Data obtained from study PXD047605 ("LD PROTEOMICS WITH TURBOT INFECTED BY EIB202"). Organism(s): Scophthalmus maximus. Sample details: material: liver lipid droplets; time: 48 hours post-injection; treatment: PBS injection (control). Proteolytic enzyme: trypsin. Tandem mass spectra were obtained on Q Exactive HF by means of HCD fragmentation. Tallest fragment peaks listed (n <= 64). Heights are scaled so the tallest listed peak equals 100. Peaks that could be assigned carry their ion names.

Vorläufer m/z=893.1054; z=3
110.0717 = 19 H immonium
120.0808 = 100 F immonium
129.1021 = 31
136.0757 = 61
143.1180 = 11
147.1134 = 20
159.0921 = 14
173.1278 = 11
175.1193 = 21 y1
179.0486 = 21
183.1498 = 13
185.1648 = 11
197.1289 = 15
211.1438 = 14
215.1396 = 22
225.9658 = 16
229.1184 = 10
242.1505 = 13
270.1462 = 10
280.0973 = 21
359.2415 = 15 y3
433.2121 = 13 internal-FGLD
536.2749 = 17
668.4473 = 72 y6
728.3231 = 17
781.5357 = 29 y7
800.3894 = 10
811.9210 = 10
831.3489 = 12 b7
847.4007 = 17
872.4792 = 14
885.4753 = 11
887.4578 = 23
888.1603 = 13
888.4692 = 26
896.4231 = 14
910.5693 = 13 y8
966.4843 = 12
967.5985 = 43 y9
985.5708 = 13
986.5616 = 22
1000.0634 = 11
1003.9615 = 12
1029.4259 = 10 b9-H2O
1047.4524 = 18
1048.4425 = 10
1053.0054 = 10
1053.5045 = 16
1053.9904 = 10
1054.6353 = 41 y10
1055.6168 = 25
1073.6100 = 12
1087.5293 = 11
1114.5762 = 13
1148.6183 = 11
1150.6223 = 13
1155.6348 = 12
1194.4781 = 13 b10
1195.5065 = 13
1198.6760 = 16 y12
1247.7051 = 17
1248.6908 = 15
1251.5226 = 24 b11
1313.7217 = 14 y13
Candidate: NMFSHDVSEFGLDGSSGELPLVAIR
P(correct): 99%
Mods: none | Error: +3.4 ppm | Explained intensity: 37% | Bonds covered: 12 of 24 | Observed mass: 2676.294 Da